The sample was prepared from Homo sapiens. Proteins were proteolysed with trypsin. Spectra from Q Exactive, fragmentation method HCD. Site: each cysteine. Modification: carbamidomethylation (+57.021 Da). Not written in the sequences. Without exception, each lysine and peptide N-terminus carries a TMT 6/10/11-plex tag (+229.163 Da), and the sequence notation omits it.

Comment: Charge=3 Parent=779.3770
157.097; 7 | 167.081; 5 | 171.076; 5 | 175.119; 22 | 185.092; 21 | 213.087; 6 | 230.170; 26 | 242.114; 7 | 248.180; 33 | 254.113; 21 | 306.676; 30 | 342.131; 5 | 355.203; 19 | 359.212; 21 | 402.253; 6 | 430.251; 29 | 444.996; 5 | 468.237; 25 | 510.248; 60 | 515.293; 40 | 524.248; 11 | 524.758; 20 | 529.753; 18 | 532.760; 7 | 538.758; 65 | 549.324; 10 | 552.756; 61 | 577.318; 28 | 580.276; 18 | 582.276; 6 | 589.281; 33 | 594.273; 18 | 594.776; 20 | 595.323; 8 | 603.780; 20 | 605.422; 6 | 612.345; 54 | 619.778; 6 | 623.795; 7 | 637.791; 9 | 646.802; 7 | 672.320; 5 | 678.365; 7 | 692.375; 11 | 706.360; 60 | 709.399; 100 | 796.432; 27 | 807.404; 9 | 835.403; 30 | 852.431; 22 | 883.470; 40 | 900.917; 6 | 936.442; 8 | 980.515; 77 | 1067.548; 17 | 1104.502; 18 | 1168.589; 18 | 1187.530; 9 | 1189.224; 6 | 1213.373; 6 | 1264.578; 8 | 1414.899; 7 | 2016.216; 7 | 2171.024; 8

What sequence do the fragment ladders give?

Neutral mass 2335.109 Da (precursor m/z 779.3770, 3+).

The y-ion series, read from the C-terminus, with a start of 19.018 (water plus a proton):
y1 175.119: +156.101 = R
y(n) 515.293: +340.174 = residues left unassigned
y(n) 612.345: +97.052 = P
y(n) 709.399: +97.054 = P
y(n) 796.432: +87.033 = S
y(n) 883.470: +87.038 = S
y(n) 980.515: +97.045 = P
y(n) 1067.548: +87.033 = S
y(n) 1168.589: +101.041 = T
Last y ion to whole peptide (MH+): 1167.53 = residues left unassigned

b series from the N-terminal end, starting value H+ (1.007):
b1 359.212: +358.205 = E with the terminal +229.16
b2 430.251: +71.039 = A
b3 577.318: +147.067 = F
b4 706.360: +129.042 = E
b5 835.403: +129.043 = E

The complement of y 1168.589 lies 333.13 from b 835.403: a gap that fits F + W, or M(+15.99) + W (order open)

Reading, N- to C-terminus: EAFEE[gap 333.13]TSPSSPP[gap 340.174]R (unresolved stretches are given as masses).

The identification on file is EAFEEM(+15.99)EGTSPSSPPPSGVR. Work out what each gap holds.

Gap 333.13 -> M(+15.99)EG (333.099)
Gap 340.174 -> PSGV (340.175)
Total: 2335.084 Da calculated, 2335.109 Da from the precursor.

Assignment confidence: strong
Labelled peaks:
157.097,int GV
167.081,int SP-H2O
175.119,y1+
185.092,int SP
230.170,cleaved tag
242.114,int PSG
306.676,y6++
355.203,y7++
359.212,b1+
402.253,a2+
430.251,b2+
515.293,y5+
549.324,a3+
577.318,b3+
595.323,y6-NH3+
612.345,y6+
678.365,a4+
692.375,y7-NH3+
706.360,b4+
709.399,y7+
796.432,y8+
807.404,a5+
835.403,b5+
883.470,y9+
980.515,y10+
1067.548,y11+
1104.502,b8-CH4SO+
1168.589,y12+